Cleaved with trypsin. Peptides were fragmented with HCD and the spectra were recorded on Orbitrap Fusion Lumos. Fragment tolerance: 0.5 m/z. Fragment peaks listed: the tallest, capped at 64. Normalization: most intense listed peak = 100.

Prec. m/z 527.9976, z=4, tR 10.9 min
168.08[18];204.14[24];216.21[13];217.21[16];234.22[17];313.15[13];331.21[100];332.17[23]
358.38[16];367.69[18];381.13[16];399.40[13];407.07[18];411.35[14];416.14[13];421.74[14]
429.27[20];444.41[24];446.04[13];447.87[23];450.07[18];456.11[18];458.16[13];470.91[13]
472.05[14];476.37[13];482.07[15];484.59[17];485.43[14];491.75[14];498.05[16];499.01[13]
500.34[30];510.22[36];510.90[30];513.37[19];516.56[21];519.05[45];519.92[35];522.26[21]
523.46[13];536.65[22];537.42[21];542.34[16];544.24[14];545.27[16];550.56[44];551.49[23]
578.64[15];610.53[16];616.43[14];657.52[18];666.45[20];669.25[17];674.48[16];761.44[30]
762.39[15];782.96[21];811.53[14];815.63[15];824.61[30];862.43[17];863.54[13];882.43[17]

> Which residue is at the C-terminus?
K, lysine.

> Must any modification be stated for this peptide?
No modifications to list.

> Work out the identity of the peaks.
y2 +SK (234.22), y3 +P (331.21), y4 +L (444.41), y5 +T (545.27), y6 +E (674.48), y7 +S (761.44), y8 +T (862.43), b3 +NEH (381.13), b9^2 (550.56), b13^2 (782.96), b14-H2O^2 (824.61), a2 or y2-H2O (216.21), y7 isotope (762.39)

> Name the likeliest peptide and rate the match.
NEHHHGHNHFTSETLPSK
Assignment confidence: confident
Also possible: none

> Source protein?
Metal cation symporter ZIP14 (Slc39a14, Q75N73), residues 246 to 263.

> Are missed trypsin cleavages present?
Zero.

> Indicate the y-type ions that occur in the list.
y2, y3, y4, y5, y6, y7 and y8.